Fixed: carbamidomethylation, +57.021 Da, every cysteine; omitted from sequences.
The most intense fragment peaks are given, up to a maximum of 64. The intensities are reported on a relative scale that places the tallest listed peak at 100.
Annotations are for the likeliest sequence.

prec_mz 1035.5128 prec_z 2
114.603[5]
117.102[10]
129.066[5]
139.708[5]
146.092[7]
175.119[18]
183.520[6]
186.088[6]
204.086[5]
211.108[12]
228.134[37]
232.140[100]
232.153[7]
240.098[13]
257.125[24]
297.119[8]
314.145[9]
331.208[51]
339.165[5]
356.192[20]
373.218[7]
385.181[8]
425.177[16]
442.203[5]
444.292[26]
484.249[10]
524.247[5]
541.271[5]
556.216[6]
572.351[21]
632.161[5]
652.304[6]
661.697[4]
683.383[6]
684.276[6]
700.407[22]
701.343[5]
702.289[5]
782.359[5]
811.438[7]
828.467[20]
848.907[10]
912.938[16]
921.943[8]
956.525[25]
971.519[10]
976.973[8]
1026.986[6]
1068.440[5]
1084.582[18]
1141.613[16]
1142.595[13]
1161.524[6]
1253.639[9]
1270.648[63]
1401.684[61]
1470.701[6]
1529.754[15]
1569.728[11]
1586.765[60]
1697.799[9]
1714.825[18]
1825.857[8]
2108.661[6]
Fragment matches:
175.119	y1
186.088	QG internal
211.108	b2-NH3
228.134	b2
232.140	y2
257.125	QQ internal
314.145	QQG internal
331.208	y3
339.165	b3-NH3
356.192	b3
385.181	QQQ internal
442.203	QQQG internal
444.292	y4
484.249	b4
524.247	b5-NH3
541.271	b5
572.351	y5
652.304	b6-NH3
683.383	y6-NH3
700.407	y6
701.343	y12++
782.359	b7-H2O
811.438	y7-NH3
828.467	y7
921.943	y16++
956.525	y8
1026.986	parent-NH3++
1084.582	y9
1141.613	y10
1270.648	y11
1401.684	y12
1529.754	y13
1569.728	y14-NH3
1586.765	y14
1697.799	y15-NH3
1714.825	y15
1825.857	y16-NH3
Sequence: VQQQGQMQ(+0.98)GQQQQQIVGR
Est. probability: 85%
Alternatives: VQQQGQMQGQ(+0.98)QQQQIVGR 5%
Modifications: deamidation on Q8 | Molecular formula: C83H140N30O30S | Theoretical neutral mass: 2069.0072 Da | Mass error: +1.8 ppm | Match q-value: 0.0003 | From protein: BnaC01g19310D protein (BnaC01g19310D, A0A078GVU3) | Residues: 132-149 | Precursor neutral mass: 2069.011 Da

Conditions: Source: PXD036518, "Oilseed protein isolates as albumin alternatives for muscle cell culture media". Protein digestion was performed with trypsin. Note that the data were acquired on Orbitrap Exploris 480 with HCD fragmentation.